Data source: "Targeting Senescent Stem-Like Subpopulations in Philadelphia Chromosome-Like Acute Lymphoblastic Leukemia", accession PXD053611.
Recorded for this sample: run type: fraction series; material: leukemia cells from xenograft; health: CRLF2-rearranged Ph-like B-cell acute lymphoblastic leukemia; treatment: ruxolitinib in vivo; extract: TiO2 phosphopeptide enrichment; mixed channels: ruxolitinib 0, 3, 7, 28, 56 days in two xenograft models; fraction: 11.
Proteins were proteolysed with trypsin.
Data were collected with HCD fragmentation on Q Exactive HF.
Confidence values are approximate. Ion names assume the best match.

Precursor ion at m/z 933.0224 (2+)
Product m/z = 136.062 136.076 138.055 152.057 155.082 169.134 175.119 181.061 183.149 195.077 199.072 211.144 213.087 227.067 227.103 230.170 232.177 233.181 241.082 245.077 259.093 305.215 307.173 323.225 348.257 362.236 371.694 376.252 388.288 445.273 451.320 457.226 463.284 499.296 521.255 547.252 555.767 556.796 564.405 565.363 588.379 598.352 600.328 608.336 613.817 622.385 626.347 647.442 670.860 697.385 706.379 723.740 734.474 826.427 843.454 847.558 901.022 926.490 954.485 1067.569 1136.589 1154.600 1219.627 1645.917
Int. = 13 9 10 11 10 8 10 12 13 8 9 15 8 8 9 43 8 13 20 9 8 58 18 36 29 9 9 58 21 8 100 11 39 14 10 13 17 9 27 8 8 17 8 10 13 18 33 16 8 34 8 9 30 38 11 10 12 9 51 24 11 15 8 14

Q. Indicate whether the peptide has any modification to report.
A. Modified: yes (a TMTpro tag on the N-terminus, oxidation on M9 and a TMTpro tag on K11).

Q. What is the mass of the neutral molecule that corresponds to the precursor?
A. Subtract 1.00728 from the m/z and multiply the result by 2: 1864.030 Da.

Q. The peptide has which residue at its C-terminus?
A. Lysine, written K.

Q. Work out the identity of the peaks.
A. y1 +K(+304.21) 451.32, y2 +L 564.41, b1 +(+304.21)-A 376.25, b2 +S 463.28, b3 +Y 626.35, b4 +A 697.39, b5 +E 826.43, b6 +Q 954.49, b7 +L 1067.57, b8 +S 1154.60, y3-CH4SO 647.44, y4-CH4SO 734.47, y5-CH4SO 847.56, b2-H2O 445.27, b3-H2O 608.34, b8-H2O 1136.59, a1 348.26, a3 598.35, a6 926.49, precursor-CH4SO++ 901.02, Imm-Y 136.08, whole tag 305.22

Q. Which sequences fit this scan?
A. (+304.21)-ASYAEQLSM(+15.99)LK(+304.21) [high, 99%]

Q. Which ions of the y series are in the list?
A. y1 and y2.

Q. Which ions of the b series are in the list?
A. b1, b2, b3, b4, b5, b6, b7 and b8.

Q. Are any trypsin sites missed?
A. Count: 0.